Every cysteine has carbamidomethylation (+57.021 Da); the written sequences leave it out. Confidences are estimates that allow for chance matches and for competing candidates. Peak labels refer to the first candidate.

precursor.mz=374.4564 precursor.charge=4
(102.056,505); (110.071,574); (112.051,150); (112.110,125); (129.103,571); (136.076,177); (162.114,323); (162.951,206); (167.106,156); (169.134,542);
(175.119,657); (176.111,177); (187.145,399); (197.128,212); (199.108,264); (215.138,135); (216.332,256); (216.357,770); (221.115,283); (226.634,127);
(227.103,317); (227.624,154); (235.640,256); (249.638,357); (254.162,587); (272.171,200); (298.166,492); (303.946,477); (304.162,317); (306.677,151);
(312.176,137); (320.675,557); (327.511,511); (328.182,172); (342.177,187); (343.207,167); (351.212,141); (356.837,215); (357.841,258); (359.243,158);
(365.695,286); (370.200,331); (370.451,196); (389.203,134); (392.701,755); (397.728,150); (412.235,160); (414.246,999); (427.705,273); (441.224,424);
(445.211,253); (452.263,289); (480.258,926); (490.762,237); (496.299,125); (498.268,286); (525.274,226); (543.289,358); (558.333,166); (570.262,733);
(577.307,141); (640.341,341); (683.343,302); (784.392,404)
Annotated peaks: 175.119: y1 | 304.162: y2 | 441.224: y3 | 221.115: y3^2 | 570.262: y4 | 683.343: y5 | 342.177: y5^2 | 784.392: y6 | 392.701: y6^2 | 490.762: y8^2 | 327.511: y8^3 | 306.677: b5^2 | 498.268: b4-17 | 249.638: b4-17^2 | 298.166: b5-17^2 | 397.728: b7-18^2 | 370.200: prec-17^4 | 102.056: Imm-E | 110.071: Imm-H | 370.451: prec-17^4 isotope
Shortlist:
* KRTEPVTLEHER (99%)
Monoisotopic mass: 1493.7950 Da
Cleavages seen: 8 of 11
Organism: Mus musculus
Measured neutral mass: 1493.796 Da

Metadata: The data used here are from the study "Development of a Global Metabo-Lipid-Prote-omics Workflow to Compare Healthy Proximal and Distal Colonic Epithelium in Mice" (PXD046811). The sample was taken from Mus musculus. Experimental condition: genotype: wild type; health: healthy. Proteins were cut into peptides with trypsin. Spectra were acquired by HCD fragmentation; the instrument was Q Exactive HF-X.